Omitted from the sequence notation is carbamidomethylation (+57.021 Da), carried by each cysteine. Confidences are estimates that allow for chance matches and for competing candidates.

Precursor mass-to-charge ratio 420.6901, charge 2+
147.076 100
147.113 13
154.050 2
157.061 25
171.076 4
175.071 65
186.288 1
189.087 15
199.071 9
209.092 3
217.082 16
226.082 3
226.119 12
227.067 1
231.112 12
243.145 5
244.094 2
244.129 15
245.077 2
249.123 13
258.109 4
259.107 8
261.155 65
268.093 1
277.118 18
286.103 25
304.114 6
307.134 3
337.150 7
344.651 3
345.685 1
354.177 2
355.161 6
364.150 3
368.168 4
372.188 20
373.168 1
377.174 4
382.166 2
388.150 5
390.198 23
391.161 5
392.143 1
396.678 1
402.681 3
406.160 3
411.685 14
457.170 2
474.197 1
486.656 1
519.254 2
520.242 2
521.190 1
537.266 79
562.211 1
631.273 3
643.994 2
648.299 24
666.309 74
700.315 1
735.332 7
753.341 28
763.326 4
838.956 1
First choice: SSEFENK
Confidence: confident, 99%
Modified residues: none
Calculated monoisotopic mass: 839.3661 Da
Explained intensity: 89%
Taxon: Homo sapiens
Precursor neutral mass: 839.366 Da
Order not fixed by the main ion series: none
What each peak is:
mz,ion
147.11,y1 +K
261.16,y2 +N
390.20,y3 +E
537.27,y4 +F
666.31,y5 +E
753.34,y6 +S
377.17,y6(2+)
175.07,b2 +SS
304.11,b3 +E
243.15,y2-H2O
244.13,y2-NH3
372.19,y3-H2O
373.17,y3-NH3
519.25,y4-H2O
520.24,y4-NH3
648.30,y5-H2O
735.33,y6-H2O
368.17,y6-H2O(2+)
157.06,b2-H2O
286.10,b3-H2O
562.21,b5-H2O
147.08,a2
411.69,precursor-H2O(2+)
189.09,int SE-CO
199.07,int SE-H2O
217.08,int SE
226.08,int EN-H2O
244.09,int EN
249.12,int EF-CO
259.11,int EF-H2O
277.12,int EF
364.15,int SEF
388.15,int EFE-H2O
391.16,int FEN
406.16,int EFE

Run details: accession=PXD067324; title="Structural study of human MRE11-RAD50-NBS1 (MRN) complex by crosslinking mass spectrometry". Material from Homo sapiens was analysed. The sample: material: purified recombinant MRN complex with ATM and DNA; strain: Expi293F (expression host); treatment: BS3 crosslinking with 80 bp dsDNA, ATP and ATM; extract: in-gel trypsin digest. Protease: trypsin. Source instrument: Orbitrap Exploris 480. Fragment peaks have been charge-reduced to 1+ wherever their charge could be determined.